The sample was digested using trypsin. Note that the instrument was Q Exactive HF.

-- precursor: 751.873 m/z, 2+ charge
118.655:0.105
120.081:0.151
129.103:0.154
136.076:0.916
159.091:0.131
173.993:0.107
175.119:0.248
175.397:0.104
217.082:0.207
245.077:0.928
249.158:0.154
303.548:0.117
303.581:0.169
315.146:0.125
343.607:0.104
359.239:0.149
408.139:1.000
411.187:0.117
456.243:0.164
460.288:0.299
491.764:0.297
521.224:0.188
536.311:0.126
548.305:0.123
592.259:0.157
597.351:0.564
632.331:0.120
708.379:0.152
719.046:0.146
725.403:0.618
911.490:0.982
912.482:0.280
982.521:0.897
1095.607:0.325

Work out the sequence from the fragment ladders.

Precursor m/z = 751.873, charge = 2+, neutral mass = 1501.731 Da.

y-ion ladder, read starting at the C-terminus, from H2O plus a proton (19.018):
y1 175.119: +156.101 = R
y3 359.239: +184.120 = a gap, perhaps A + L/I
y4 460.288: +101.049 = T
y5 597.351: +137.063 = H
y6 725.403: +128.052 = Q
y7 911.490: +186.087 = W
y8 982.521: +71.031 = A
y9 1095.607: +113.086 = L/I
Final y -> MH+: 407.13 = a gap, not read here

b ladder (N-terminus first), start = proton (1.007):
b2 245.077: +244.070 = a gap, perhaps D + E, or M(+15.99) + P
b3 408.139: +163.062 = Y
b4 521.224: +113.085 = L/I
b5 592.259: +71.035 = A

Reading, N- to C-terminus: {244.070}YLAWQHT{184.120}R (unresolved stretches are given as masses). L stands for leucine or isoleucine, which have the same mass.

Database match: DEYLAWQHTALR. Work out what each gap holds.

Gap 244.070 -> DE (244.070)
Gap 184.120 -> AL (184.121)
Total: 1501.731 Da calculated, 1501.731 Da from the precursor.

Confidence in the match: very high, 99%
Interpreted peaks: Y immonium at 136.08, W immonium at 159.09, y1 at 175.12, a2 at 217.08, b2 at 245.08, internal WQ at 315.15, y3 at 359.24, b3 at 408.14, y7(2+) at 456.24, y4 at 460.29, y8(2+) at 491.76, b4 at 521.22, y9(2+) at 548.31, b5 at 592.26, y5 at 597.35, y6-NH3 at 708.38, y6 at 725.40, y7 at 911.49, y8 at 982.52, y9 at 1095.61